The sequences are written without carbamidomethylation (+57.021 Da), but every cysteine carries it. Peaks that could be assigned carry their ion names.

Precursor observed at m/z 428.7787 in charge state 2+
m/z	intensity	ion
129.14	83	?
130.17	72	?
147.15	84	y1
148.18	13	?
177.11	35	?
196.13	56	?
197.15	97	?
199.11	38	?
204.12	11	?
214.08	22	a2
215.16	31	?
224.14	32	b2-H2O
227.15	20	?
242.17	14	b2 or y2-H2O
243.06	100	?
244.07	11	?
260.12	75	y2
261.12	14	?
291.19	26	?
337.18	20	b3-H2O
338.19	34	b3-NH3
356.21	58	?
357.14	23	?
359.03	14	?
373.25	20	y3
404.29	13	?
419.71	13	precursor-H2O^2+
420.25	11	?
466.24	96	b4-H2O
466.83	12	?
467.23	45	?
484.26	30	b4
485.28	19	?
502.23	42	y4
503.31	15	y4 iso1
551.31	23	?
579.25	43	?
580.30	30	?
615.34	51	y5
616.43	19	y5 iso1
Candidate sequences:
1) QILELLK - 0.60
2) QILEILK - 0.40
These differ only by I and L, which have the same mass.

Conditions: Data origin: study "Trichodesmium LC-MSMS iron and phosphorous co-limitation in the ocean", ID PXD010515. Taxonomy: Trichodesmium erythraeum IMS101. The enzyme used for digestion was trypsin. The peptides were measured on Orbitrap Fusion. The fragment scans are low resolution (about ±0.5 m/z).